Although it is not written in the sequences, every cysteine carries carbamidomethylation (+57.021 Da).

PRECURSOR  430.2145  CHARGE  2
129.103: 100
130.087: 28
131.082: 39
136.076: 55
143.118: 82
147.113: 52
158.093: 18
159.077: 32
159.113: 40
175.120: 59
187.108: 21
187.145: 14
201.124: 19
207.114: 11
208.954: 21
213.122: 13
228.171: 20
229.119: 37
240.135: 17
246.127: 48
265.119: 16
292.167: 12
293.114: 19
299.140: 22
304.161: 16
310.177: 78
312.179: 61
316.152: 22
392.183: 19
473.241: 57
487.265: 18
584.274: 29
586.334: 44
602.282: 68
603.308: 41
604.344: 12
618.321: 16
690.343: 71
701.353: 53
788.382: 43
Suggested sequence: ASVQ[Deamidated]YYK (99%)
Modifications: deamidation on Q4 | Molecular formula: C40H58N8O13 | Monoisotopic mass: 858.4123 Da | Precursor mass error: +2.5 ppm | Cleavages seen: 6 of 6 | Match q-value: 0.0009 | Protein match: Lactase-like protein (LCTL, Q6UWM7) | Protein positions: 489-495 | Residues whose order the peaks leave open: none
Identified fragments: 147.113 y1 +K; 310.177 y2 +Y; 473.241 y3 +Y; 602.282 y4 +Q[Deamidated]; 701.353 y5 +V; 788.382 y6 +S; 159.077 b2 +AS; 129.103 y1-18; 130.087 y1-17; 292.167 y2-18; 584.274 y4-18; 240.135 b3-18; 131.082 a2; 316.152 internal SVQ[Deamidated]; 392.183 internal VQ[Deamidated]Y; 136.076 immonium Y

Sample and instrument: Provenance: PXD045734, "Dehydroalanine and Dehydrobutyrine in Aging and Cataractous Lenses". The sample under study is from Homo sapiens. Sample conditions: material: lens fiber cells; extract: urea-insoluble fraction. Cleaved with trypsin. Acquisition: HCD on Q Exactive.